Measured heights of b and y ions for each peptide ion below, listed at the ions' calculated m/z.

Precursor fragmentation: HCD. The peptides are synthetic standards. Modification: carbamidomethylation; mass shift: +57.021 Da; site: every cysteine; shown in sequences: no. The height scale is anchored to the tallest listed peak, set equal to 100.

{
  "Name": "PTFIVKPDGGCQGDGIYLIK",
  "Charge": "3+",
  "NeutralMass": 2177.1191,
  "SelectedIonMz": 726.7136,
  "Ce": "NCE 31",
  "mz": [147.113, 199.108, 260.197, 346.176, 373.281, 449.755, 459.260, 503.782, 506.777, 536.344, 558.329, 583.797, 586.792, 640.819, 649.428, 650.821, 679.332, 686.424, 698.332, 706.450, 736.846, 746.859, 765.356, 810.906, 821.477, 821.898, 860.440, 878.498, 898.503, 903.430, 916.982, 990.517, 1006.557, 1012.546, 1041.040, 1166.587, 1172.577, 1223.609, 1280.630, 1395.657, 1492.710, 1529.705, 1620.805, 1719.873],
  "intensity": [43, 100, 43, 55, 23, 5, 45, 2, 2, 28, 23, 2, 5, 1, 2, 3, 2, 6, 1, 36, 5, 48, 11, 42, 10, 7, 32, 45, 3, 3, 21, 57, 11, 4, 27, 3, 4, 3, 13, 3, 51, 1, 5, 1],
  "assignment": ["y1", "b2", "y2", "b3", "y3", "b8²⁺", "b4", "y9²⁺", "b10²⁺", "y4", "b5", "y10²⁺", "b11²⁺", "y12²⁺", "y5", "b12²⁺", "b13²⁺", "b6", "y13²⁺", "y6", "b14²⁺", "y14²⁺", "b15²⁺", "y15²⁺", "y7", "b16²⁺", "y16²⁺", "y8", "b8", "b17²⁺", "y17²⁺", "y18²⁺", "y9", "b10", "y19²⁺", "y10", "b11", "y11", "y12", "y13", "y14", "b15", "y15", "y16"]
}

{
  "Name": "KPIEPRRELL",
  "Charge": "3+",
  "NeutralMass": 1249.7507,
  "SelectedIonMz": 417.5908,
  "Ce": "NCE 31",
  "mz": [132.102, 392.245, 456.767, 513.309, 561.835, 783.484],
  "intensity": [7, 33, 4, 9, 100, 2],
  "assignment": ["y1", "y6²⁺", "y7²⁺", "y8²⁺", "y9²⁺", "y6"]
}

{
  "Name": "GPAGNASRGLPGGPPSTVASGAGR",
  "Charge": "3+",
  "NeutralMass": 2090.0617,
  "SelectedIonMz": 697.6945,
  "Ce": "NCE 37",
  "mz": [155.081, 175.119, 226.119, 232.140, 283.140, 303.178, 360.199, 441.233, 447.231, 451.738, 500.265, 518.268, 518.270, 546.781, 595.307, 605.812, 617.337, 711.353, 718.384, 768.375, 805.416, 812.432, 847.950, 866.442, 881.459, 902.469, 904.972, 933.482, 969.001, 999.522, 1035.533, 1056.543, 1092.554, 1113.565, 1210.617, 1380.723],
  "intensity": [44, 14, 14, 3, 5, 3, 9, 4, 22, 10, 52, 48, 48, 4, 6, 10, 21, 5, 24, 9, 33, 11, 14, 3, 33, 100, 13, 49, 35, 16, 12, 5, 52, 14, 23, 3],
  "assignment": ["b2", "y1", "b3", "y2", "b4", "y3", "y4", "b10²⁺", "y5", "y10²⁺", "y11²⁺", "y6", "b12²⁺", "b13²⁺", "b14²⁺", "y14²⁺", "y7", "b8", "y8", "b9", "y9", "y18²⁺", "y19²⁺", "b20²⁺", "b10", "y10", "y20²⁺", "y21²⁺", "y22²⁺", "y11", "b12", "y12", "b13", "y13", "y14", "y16"]
}

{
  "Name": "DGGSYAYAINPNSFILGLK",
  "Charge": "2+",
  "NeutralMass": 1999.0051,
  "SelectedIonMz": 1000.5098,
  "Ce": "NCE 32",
  "mz": [147.113, 173.056, 230.077, 260.197, 317.109, 317.218, 430.302, 480.173, 543.386, 551.210, 690.455, 714.273, 777.487, 785.310, 842.459, 891.530, 898.394, 988.583, 1102.625, 1215.710, 1286.747, 1449.810, 1520.847],
  "intensity": [12, 4, 12, 5, 24, 23, 41, 11, 20, 34, 11, 11, 12, 19, 4, 5, 3, 100, 70, 35, 43, 31, 11],
  "assignment": ["y1", "b2", "b3", "y2", "b4", "y3", "y4", "b5", "y5", "b6", "y6", "b7", "y7", "b8", "y15²⁺", "y8", "b9", "y9", "y10", "y11", "y12", "y13", "y14"]
}

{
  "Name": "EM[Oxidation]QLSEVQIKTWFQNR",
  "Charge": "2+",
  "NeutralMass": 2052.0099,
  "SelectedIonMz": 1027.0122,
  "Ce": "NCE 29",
  "mz": [175.119, 277.085, 289.162, 405.144, 417.220, 518.228, 564.289, 605.260, 660.365, 734.303, 750.368, 768.402, 824.944, 833.371, 851.416, 888.973, 961.430, 962.491, 979.511, 1074.514, 1092.595, 1220.653, 1303.656, 1319.722, 1448.765, 1535.797, 1648.881, 1776.939],
  "intensity": [15, 22, 16, 37, 19, 12, 43, 9, 7, 9, 54, 22, 14, 17, 100, 19, 7, 17, 98, 7, 56, 86, 7, 47, 33, 74, 18, 7],
  "assignment": ["y1", "b2", "y2", "b3", "y3", "b4", "y4", "b5", "y10²⁺", "b6", "y5", "y12²⁺", "y13²⁺", "b7", "y6", "y14²⁺", "b8", "y15²⁺", "y7", "b9", "y8", "y9", "b11", "y10", "y11", "y12", "y13", "y14"]
}

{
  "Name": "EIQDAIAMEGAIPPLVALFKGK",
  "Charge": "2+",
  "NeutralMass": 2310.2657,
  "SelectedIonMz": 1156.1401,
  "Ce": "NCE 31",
  "mz": [204.134, 243.134, 332.229, 371.193, 479.298, 486.219, 557.257, 592.382, 663.419, 670.341, 741.378, 762.487, 872.418, 972.624, 1001.461, 1058.482, 1069.677, 1129.519, 1182.761, 1242.604, 1253.798, 1310.819, 1439.862, 1570.903, 1641.940, 1755.024],
  "intensity": [2, 2, 4, 7, 9, 10, 37, 8, 11, 18, 17, 4, 6, 5, 7, 6, 100, 8, 12, 2, 5, 22, 14, 12, 16, 2],
  "assignment": ["y2", "b2", "y3", "b3", "y4", "b4", "b5", "y5", "y6", "b6", "b7", "y7", "b8", "y9", "b9", "b10", "y10", "b11", "y11", "b12", "y12", "y13", "y14", "y15", "y16", "y17"]
}

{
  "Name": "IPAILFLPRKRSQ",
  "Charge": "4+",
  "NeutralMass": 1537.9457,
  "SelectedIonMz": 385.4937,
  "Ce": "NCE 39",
  "mz": [147.076, 211.144, 282.181, 337.706, 386.233, 390.210, 395.265, 442.775, 516.309, 518.305, 572.851, 629.393, 664.912, 771.458, 884.542, 1031.611],
  "intensity": [6, 32, 98, 3, 100, 7, 28, 33, 62, 20, 33, 20, 30, 11, 3, 3],
  "assignment": ["y1", "b2", "b3", "y5²⁺", "y6²⁺", "y3", "b4", "y7²⁺", "y8²⁺", "y4", "y9²⁺", "y10²⁺", "y11²⁺", "y6", "y7", "y8"]
}

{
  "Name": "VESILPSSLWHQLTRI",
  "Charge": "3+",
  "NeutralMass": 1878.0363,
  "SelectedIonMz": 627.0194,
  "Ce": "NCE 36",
  "mz": [132.102, 229.118, 288.203, 316.150, 384.230, 389.251, 429.234, 477.269, 502.335, 533.811, 577.327, 620.844, 630.393, 669.370, 725.912, 726.403, 767.452, 825.970, 953.532, 1066.616, 1153.648, 1240.680, 1337.732, 1450.817],
  "intensity": [1, 82, 8, 34, 18, 17, 4, 9, 21, 4, 14, 20, 45, 100, 19, 15, 81, 1, 60, 13, 17, 23, 69, 4],
  "assignment": ["y1", "b2", "y2", "b3", "y6²⁺", "y3", "b4", "y7²⁺", "y4", "y8²⁺", "y9²⁺", "y10²⁺", "y5", "y11²⁺", "y12²⁺", "b7", "y6", "y14²⁺", "y7", "y8", "y9", "y10", "y11", "y12"]
}